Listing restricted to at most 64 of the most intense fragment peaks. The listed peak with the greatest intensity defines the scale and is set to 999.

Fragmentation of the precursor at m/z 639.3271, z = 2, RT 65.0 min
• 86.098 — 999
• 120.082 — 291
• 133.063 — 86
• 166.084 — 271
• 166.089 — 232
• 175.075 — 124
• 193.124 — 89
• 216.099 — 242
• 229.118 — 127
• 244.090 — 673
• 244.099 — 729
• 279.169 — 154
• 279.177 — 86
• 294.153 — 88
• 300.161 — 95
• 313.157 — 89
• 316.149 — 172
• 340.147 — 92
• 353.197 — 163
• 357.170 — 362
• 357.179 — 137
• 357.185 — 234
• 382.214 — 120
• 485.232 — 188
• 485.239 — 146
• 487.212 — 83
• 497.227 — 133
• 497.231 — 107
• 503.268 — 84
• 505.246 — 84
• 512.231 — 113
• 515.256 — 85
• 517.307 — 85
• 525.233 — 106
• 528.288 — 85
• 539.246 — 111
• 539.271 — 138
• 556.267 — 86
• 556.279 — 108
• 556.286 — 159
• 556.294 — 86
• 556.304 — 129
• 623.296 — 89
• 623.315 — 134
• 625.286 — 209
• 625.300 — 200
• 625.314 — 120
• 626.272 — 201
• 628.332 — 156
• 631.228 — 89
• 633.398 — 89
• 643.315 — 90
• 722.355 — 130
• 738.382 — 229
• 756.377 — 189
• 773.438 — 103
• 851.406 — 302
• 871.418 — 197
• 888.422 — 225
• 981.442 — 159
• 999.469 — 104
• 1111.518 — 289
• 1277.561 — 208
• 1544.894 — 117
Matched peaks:
* 86.098 = imm(L/I)
* 244.090 = b2
* 120.082 = imm(F)
* 166.084 = y1
* 216.099 = a2
* 738.382 = b7-H2O
* 626.272 = b6-NH3
* 625.300 = b6-H2O
* 871.418 = b8
* 756.377 = b7
* 485.232 = b4
* 316.149 = int SID
* 981.442 = b9-H2O
* 279.169 = y2
* 357.179 = b3
* 722.355 = y6
* 539.246 = b5-NH3
* 999.469 = b9
* 340.147 = b3-NH3
* 643.315 = b6
* 556.267 = b5
Peptide candidates:
1. NEIQASIDQIF (99%)
PTMs: none; Elemental formula: C56H88N14O20; Source protein: Golgi SNAP receptor complex member 2 (GOSR2, O14653); Neutral mass: 1276.640 Da

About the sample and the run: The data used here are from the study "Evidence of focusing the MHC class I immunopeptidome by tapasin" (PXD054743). The analysed material came from Homo sapiens. Conditions of this sample: strain: LCL 721.220; material: B-lymphoblast cell line; genotype: HLA-B*44:05 with tapasin; extract: MHC class I immunoaffinity purified peptides, acid eluted; fraction: 4. Enzyme: none (no digestion step). Note that the instrument was TripleTOF 5600.